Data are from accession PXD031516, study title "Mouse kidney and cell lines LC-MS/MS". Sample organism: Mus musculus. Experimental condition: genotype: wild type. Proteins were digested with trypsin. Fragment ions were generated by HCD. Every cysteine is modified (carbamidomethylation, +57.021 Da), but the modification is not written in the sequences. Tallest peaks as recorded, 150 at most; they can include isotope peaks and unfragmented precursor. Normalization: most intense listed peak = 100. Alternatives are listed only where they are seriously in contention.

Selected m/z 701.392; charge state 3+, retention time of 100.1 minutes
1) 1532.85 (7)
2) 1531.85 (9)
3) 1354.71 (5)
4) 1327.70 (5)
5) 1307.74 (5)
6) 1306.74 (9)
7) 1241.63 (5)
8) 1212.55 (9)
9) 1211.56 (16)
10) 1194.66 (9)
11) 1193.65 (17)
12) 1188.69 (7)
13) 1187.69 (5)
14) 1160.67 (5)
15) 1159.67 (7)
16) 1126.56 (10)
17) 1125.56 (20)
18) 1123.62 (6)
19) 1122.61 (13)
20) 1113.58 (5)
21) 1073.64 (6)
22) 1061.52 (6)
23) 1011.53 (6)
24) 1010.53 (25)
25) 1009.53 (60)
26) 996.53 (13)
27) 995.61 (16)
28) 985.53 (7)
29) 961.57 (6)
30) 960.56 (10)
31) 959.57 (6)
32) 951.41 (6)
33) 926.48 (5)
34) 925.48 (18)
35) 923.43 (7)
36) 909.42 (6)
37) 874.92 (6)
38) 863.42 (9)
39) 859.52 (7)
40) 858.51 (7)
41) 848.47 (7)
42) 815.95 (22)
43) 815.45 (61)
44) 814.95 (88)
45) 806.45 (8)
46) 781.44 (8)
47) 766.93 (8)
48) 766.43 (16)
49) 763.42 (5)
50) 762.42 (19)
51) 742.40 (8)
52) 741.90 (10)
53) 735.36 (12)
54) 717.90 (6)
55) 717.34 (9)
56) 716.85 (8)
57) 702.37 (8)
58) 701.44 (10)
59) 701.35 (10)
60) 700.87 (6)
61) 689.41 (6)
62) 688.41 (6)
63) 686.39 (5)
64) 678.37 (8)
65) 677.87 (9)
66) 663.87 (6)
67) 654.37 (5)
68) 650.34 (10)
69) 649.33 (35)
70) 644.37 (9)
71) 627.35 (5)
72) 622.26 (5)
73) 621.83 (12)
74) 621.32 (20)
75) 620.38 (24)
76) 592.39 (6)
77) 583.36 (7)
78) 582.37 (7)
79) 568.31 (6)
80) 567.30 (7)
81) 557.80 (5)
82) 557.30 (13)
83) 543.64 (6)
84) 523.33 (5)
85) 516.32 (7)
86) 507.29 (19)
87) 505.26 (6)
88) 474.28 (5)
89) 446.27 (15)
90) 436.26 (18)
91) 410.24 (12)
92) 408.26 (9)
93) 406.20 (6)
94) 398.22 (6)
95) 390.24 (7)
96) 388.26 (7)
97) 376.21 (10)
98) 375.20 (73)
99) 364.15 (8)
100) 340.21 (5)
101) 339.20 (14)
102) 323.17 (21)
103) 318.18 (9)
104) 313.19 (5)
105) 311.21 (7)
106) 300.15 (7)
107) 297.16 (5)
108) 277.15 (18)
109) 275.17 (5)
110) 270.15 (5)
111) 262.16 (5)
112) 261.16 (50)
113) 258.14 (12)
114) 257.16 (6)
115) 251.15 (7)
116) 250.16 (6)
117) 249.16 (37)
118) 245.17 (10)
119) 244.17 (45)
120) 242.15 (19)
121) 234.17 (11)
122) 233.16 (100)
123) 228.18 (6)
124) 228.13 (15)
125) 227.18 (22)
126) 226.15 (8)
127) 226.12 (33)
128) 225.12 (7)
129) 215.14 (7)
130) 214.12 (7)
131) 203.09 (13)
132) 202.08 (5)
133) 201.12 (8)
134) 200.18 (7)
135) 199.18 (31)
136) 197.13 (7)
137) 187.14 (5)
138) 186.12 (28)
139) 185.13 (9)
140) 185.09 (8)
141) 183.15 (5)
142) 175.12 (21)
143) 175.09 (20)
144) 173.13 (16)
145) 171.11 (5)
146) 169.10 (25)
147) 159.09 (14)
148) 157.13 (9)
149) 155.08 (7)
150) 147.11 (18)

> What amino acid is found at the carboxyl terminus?
It is lysine (K).

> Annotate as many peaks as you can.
{"147.11": "y1 +K", "275.17": "y2 +Q", "388.26": "y3 +L", "516.32": "y4 +Q", "644.37": "y5 +Q", "781.44": "y6 +H", "1009.53": "y8 +PM", "505.26": "y8(2+)", "1122.61": "y9 +L", "1193.65": "y10 +A", "1306.74": "y11 +I", "717.90": "y12(2+) +Q", "1531.85": "y13 +P", "766.43": "y13(2+)", "814.95": "y14(2+) +P", "261.16": "b2 +FI", "375.20": "b3 +N", "257.16": "y2-H2O", "258.14": "y2-NH3", "627.35": "y5-NH3", "806.45": "y14-NH3(2+)", "233.16": "a2", "313.19": "int. QIA", "323.17": "int. PPQ", "339.20": "int. PQI", "410.24": "int. PQIA", "436.26": "int. PPQI", "507.29": "int. PPQIA", "523.33": "int. PQIAL", "620.38": "int. PPQIAL", "735.36": "int. PMHQQL", "234.17": "a2 13C", "262.16": "b2 13C", "340.21": "int. PQI 13C", "376.21": "b3 13C", "766.93": "y13(2+) 13C", "815.45": "y14(2+) 13C", "815.95": "y14(2+) 13C2", "1010.53": "y8 13C", "1011.53": "y8 13C2", "1123.62": "y9 13C", "1194.66": "y10 13C", "1307.74": "y11 13C", "1532.85": "y13 13C"}

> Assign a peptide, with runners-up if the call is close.
FINVPPQIALPMHQQLQK, probability 0.99

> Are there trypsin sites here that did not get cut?
It has none.

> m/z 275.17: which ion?
The ion observed at m/z 275.17 is y2. It represents the last 2 residues (QK), charge 1+.

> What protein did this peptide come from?
BRCA2 and CDKN1A-interacting protein (Bccip, Q9CWI3), residues 186 to 203.

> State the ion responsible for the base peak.
That's a2 at m/z 233.16, in other words the first 2 residues (FI), charge 1+, minus CO.